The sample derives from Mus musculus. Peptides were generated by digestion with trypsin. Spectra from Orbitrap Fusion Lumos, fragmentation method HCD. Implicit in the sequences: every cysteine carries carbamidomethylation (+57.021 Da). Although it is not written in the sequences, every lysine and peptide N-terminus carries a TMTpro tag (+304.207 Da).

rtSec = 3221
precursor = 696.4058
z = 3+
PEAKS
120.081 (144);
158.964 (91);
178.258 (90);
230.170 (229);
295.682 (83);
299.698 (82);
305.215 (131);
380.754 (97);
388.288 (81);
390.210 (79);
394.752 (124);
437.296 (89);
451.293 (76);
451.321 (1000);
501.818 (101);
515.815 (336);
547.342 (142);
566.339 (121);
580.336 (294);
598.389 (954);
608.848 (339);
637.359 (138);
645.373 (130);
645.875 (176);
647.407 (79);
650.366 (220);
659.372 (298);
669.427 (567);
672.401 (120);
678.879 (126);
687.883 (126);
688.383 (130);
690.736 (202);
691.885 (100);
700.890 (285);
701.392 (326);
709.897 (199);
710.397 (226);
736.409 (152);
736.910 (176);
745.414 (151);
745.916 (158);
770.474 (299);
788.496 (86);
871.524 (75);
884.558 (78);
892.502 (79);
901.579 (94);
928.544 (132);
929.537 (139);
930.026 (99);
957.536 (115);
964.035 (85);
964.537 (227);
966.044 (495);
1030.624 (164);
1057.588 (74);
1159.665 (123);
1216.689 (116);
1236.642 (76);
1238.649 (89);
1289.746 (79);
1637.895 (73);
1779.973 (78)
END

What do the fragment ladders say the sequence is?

For precursor m/z 696.4058 and charge 3+: neutral mass 2086.196 Da.

The y ions, taken from the C-terminus, build up from water plus a proton (19.018):
y1 451.321: +432.303 = K(+304.21)
y2 598.389: +147.068 = F
y3 669.427: +71.038 = A
y4 770.474: +101.047 = T
y5 871.524: +101.050 = T
y6 928.544: +57.020 = G
y7 1057.588: +129.044 = E
The gap from the last y ion to the whole peptide (MH+) is 1029.61, which corresponds to an unassigned stretch

b ladder, starting at 1.007 for a proton, read from the N-terminus:
b(n) 788.496: +787.489 = an unassigned stretch
b(n) 901.579: +113.083 = L/I
b(n) 1030.624: +129.045 = E
b(n) 1159.665: +129.041 = E
b(n) 1216.689: +57.024 = G

From these steps alone: {787.489}LEEGTTAFK. Mass does not tell L from I, so L stands for either.

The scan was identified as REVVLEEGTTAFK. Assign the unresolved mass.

The gap of 787.489 is (tmtpro)-REVV, calculated 787.488.
Calculated mass 2086.192 Da; observed 2086.196 Da.

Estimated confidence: 0.99
Peak annotations: imm F 120.08 | b2++ 295.68 | y2++ 299.70 | whole tag 305.22 | b4++ 394.75 | b5++ 451.29 | y1 451.32 | b6++ 515.82 | b7++ 580.34 | y2 598.39 | b8++ 608.85 | y9++ 650.37 | b9++ 659.37 | y3 669.43 | b3-NH3 672.40 | p-NH3+++ 690.74 | b10-H2O++ 700.89 | b10-H2O++ M+1 701.39 | b10++ 709.90 | b10++ M+1 710.40 | b11-H2O++ 736.41 | b11-H2O++ M+1 736.91 | b11++ 745.41 | b11++ M+1 745.92 | y4 770.47 | b4 788.50 | y5 871.52 | b5-NH3 884.56 | b5 901.58 | y6 928.54 | b6 1030.62 | y7 1057.59 | b7 1159.67 | b8 1216.69